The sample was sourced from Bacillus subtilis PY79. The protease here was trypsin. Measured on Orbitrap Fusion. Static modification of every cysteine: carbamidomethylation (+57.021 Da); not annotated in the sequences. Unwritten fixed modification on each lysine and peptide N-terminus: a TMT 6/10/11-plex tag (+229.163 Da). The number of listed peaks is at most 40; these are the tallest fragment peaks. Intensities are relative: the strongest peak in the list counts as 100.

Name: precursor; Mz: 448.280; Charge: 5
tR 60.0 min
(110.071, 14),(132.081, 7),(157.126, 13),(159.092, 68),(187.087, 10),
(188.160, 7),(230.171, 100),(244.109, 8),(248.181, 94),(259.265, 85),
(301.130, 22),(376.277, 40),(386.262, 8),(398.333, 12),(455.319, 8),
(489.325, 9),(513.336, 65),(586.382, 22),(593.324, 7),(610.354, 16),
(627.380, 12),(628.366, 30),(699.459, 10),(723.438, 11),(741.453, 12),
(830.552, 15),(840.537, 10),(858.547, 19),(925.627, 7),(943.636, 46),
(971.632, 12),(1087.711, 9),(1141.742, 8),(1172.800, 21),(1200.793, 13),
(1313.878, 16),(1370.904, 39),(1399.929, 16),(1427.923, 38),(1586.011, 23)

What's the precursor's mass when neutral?
The neutral mass is 2236.364 Da, from (m/z − 1.00728) × 5.

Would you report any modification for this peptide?
No reportable modification.

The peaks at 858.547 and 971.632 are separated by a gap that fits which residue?
With a residue mass of 113.084, leucine or isoleucine (L/I) matches the gap of 113.085.

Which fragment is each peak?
{"376.277": "y1 +K", "513.336": "y2 +H", "627.380": "y3 +N", "386.262": "b3^2 +KPS", "858.547": "b4 +S", "971.632": "b5 +I", "1141.742": "b7 +LG", "610.354": "y3-17", "723.438": "y4-17", "840.537": "b4-18", "830.552": "a4", "943.636": "a5", "301.130": "int GGW", "110.071": "imm(H)", "159.092": "imm(W)", "230.171": "whole tag"}

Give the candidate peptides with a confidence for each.
KPSSILGGWIINHK - 99%

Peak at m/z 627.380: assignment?
m/z 627.380 represents y3, namely the last 3 residues (NHK), charge 1+.

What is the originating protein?
Spore coat protein E (cotE, P14016), residues 31 to 44.